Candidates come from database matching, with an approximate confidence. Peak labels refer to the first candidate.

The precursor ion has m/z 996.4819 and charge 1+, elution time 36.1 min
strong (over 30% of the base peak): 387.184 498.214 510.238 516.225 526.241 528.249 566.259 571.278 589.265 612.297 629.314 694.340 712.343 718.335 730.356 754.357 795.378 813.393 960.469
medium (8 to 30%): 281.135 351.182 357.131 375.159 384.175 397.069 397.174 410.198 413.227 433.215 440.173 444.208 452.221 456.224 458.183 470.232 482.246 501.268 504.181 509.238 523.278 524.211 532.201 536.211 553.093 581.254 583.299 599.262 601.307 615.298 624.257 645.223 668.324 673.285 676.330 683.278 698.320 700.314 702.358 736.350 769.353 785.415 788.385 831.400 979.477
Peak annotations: 387.184 = internal-IGDT; 413.227 = b4; 510.238 = b5-H2O; 528.249 = b5; 566.259 = y5-H2O; 601.307 = a6; 629.314 = b6; 702.358 = a7; 712.343 = b7-H2O; 730.356 = b7; 736.350 = y7-H2O; 754.357 = y7; 813.393 = b8-H2O; 831.400 = b8; 979.477 = prec-NH3
Peptide call: LEIGDTTTF (prob. 0.99)
Precursor error: -6.5 ppm
Intensity explained: 37%
Protein match: Ubiquitin-like modifier-activating enzyme 7 (UBA7, P41226)
Residues: 236-244
Species: Homo sapiens

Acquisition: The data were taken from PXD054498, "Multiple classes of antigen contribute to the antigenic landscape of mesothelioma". The sample comes from Homo sapiens. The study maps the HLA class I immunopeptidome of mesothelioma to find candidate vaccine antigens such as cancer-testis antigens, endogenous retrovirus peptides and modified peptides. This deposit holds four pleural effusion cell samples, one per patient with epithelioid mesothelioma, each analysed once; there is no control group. The sample: material: pleural effusion cells; clinical group: epithelioid malignant pleural mesothelioma; extract: HLA class I peptides (W6/32 immunoprecipitation). Keep in mind that nobody digested this sample with a protease before measuring it. Instrument of acquisition: Bruker Daltonics timsTOF series.